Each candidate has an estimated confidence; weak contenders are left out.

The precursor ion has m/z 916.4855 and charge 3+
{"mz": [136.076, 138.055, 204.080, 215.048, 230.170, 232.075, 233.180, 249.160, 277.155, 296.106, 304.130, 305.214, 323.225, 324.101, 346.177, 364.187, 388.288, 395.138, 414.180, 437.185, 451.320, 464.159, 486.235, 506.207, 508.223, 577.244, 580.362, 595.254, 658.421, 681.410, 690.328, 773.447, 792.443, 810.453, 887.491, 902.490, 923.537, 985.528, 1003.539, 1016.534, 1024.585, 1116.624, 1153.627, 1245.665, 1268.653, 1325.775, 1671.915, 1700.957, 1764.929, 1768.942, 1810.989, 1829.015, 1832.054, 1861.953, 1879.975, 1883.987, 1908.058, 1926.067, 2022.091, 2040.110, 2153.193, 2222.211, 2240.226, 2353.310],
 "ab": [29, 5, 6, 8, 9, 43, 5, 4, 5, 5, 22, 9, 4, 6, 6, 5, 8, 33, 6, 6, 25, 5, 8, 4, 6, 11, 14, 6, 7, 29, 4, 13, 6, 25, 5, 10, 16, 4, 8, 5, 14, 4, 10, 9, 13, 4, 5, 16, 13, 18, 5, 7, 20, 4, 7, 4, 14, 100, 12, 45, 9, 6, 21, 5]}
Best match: AC(cam)YLSINPQK(tmtpro)DETLETEK(tmtpro)
Reliability: 0.99
Molecular formula: C107[13C]14H197N25[15N]4O40S | Precursor error: +0.1 ppm | Cleavages seen: 16 of 17 | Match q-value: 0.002 | Observed mass: 2746.435 Da | Order not shown by the fragments: A1-C2
Labelled peaks:
imm. Y 136.076
a2+ 204.080
b2+ 232.075
int. YL-CO 249.160
int. YL 277.155
int. C(cam)Y-CO 296.106
tag ion 305.214
int. C(cam)Y 324.101
int. YLS-H2O 346.177
int. YLS 364.187
b3+ 395.138
int. C(cam)YL 437.185
y1+ 451.320
b4+ 508.223
b5-H2O+ 577.244
y2+ 580.362
b5+ 595.254
int. PQK(tmtpro) 658.421
y3+ 681.410
b6-H2O+ 690.328
int. PQK(tmtpro)D 773.447
y4-H2O+ 792.443
y4+ 810.453
int. PQK(tmtpro)DE 902.490
y5+ 923.537
int. PQK(tmtpro)DET 1003.539
y6+ 1024.585
y7+ 1153.627
y8+ 1268.653
y9+ 1700.957
y10-H2O+ 1810.989
y10+ 1829.015
y11-H2O+ 1908.058
y11+ 1926.067
y12-H2O+ 2022.091
y12+ 2040.110
y13+ 2153.193
y14-H2O+ 2222.211
y14+ 2240.226
y15+ 2353.310

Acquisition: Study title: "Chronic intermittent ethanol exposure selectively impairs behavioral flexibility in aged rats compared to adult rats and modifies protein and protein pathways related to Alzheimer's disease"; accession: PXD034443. Sample species: Rattus norvegicus. Sample details: material: hippocampus; time: aged (70 weeks old at start); tmt mix: ethanol gavage and water gavage rats; fraction: 20. Cleavage enzyme: trypsin. The data come from Q Exactive HF.